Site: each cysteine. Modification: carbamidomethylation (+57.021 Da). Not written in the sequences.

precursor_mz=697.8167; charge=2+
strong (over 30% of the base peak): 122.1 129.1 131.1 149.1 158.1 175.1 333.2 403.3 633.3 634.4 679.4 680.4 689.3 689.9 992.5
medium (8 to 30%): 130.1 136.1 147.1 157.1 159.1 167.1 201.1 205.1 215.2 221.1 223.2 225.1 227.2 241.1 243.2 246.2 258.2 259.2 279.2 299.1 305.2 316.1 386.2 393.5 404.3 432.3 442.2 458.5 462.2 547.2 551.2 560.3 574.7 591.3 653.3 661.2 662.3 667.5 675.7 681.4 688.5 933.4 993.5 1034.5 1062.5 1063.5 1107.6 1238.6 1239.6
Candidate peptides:
  RMDWNTEETGR 99%
Elemental formula: C56H87N19O21S
Calculated monoisotopic mass: 1393.6045 Da
Matched intensity: 34%
Bonds covered: 7 of 10
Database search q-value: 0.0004
Interpreted peaks:
m/z 129.1: a(1)
m/z 157.1: y(1)-H2O
m/z 158.1: y(1)-NH3
m/z 175.1: y(1)
m/z 215.2: y(2)-NH3
m/z 333.2: y(3)
m/z 386.2: b(3)-NH3
m/z 403.3: b(3)
m/z 404.3: b(3)+i
m/z 462.2: y(4)
m/z 591.3: y(5)
m/z 933.4: b(7)
m/z 992.5: y(8)
m/z 993.5: y(8)+i
m/z 1034.5: a(8)
m/z 1062.5: b(8)
m/z 1063.5: b(8)+i
m/z 1107.6: y(9)
m/z 1238.6: y(10)
m/z 1239.6: y(10)+i

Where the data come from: Taxon: Trypanosoma brucei. Conditions of this sample: strain: procyclic form 29-13; material: mitochondrial extract; extract: streptavidin pulldown of biotinylated proteins; genotype: parental (no TurboID). Digestion was done with trypsin. The fragmentation method was HCD, and the measurements were made on Orbitrap Fusion Lumos. Expect fragment mass errors of up to 0.5 m/z.